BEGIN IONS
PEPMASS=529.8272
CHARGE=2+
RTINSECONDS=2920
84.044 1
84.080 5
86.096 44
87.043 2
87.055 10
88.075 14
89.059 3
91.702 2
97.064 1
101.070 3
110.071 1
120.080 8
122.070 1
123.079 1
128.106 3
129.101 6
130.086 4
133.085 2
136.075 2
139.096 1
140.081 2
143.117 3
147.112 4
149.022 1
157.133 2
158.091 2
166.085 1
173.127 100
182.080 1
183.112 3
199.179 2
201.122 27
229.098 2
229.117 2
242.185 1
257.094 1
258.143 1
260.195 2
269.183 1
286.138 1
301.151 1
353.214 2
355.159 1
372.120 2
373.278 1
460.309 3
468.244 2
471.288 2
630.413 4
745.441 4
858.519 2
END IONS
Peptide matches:
- SLLDGISLLK	0.99
PTMs: none
Mass error: +1.4 ppm
Intensity explained: 72%
Backbone bonds with an ion: 7 of 9
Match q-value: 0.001
Precursor neutral mass: 1057.640 Da
Peptide ends: one end was not made by the enzyme
Ion assignments:
84.080 imm(K-NH3)
86.096 imm(L/I)
129.101 y1-H2O+
130.086 y1-NH3+
147.112 y1+
173.127 a2+
183.112 b2-H2O+
201.122 b2+
229.117 internal LD
242.185 y2-H2O+
258.143 internal GIS
260.195 y2+
286.138 internal LDG
373.278 y3+
460.309 y4+
468.244 b5-H2O+
630.413 y6+
745.441 y7+
858.519 y8+

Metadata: The sample: genotype: wild type. Proteins were cut into peptides with trypsin. The data were collected using HCD fragmentation.